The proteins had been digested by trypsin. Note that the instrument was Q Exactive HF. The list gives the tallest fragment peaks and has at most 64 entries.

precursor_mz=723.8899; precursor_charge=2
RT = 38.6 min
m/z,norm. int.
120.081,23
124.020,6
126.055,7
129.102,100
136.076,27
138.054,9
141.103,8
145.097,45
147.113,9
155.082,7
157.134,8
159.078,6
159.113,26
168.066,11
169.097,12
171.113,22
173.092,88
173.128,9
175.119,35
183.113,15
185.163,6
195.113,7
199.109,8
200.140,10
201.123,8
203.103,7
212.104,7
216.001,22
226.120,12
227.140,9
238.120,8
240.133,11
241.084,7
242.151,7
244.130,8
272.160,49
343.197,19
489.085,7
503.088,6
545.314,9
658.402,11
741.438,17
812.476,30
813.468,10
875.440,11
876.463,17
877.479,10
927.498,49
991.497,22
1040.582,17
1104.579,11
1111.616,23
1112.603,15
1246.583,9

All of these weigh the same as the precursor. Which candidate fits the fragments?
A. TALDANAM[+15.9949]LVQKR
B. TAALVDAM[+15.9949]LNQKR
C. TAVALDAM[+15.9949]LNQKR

Answer: C
Counting the matched b and y ions gives 2 for A, 7 for B and 9 for C.

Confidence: 99%
Peak labels: a2 (145.097), b2-H2O (155.082), b2 (173.092), y1 (175.119), internal AVA (242.151), b3 (272.160), b4 (343.197), y4 (545.314), y5 (658.402), y6-CH4SO (741.438), y7-CH4SO (812.476), y7 (876.463), y8-CH4SO (927.498), y8 (991.497), y9-CH4SO (1040.582), y9 (1104.579), y10-CH4SO (1111.616)